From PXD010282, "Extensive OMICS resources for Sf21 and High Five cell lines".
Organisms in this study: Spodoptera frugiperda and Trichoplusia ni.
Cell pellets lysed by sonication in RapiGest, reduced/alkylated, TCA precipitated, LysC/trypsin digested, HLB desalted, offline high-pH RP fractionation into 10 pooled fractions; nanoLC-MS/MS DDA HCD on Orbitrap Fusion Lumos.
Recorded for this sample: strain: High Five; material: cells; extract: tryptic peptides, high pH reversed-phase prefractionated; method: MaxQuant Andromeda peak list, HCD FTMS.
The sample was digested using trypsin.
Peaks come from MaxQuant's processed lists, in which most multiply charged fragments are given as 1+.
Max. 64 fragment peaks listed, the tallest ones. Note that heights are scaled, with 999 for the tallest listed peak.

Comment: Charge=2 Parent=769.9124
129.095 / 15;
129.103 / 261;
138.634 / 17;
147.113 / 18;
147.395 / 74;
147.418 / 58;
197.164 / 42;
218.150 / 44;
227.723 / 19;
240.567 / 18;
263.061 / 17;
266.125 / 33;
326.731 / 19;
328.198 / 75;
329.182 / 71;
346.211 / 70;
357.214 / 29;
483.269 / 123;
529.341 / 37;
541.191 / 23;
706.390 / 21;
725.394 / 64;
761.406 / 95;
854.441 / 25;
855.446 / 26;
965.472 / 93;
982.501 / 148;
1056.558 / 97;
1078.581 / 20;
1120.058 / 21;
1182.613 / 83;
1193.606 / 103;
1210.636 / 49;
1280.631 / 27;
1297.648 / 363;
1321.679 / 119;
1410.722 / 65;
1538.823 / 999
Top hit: KIDSLQEELHQAK
Conf.: very high
PTMs: none
Mass error: +0.1 ppm
Share of listed intensity explained: 87%
Bonds covered: 10 of 12
Source protein: Ribosome-binding protein 1-like isoform X1 (LOC113504836, A0A7E5WSG9)
Neutral mass: 1537.810 Da
Fragment annotation:
129.103,y1-H2O
147.113,y1
218.150,y2
266.125,HQ internal
328.198,y3-H2O
329.182,y3-NH3
346.211,y3
357.214,b3
483.269,y4
725.394,y6
761.406,parent-NH3 2+
854.441,y7
855.446,y7 iso1
965.472,y8-NH3
982.501,y8
1056.558,b9
1182.613,y10
1193.606,b10
1280.631,y11-NH3
1297.648,y11
1321.679,b11
1410.722,y12
1538.823,parent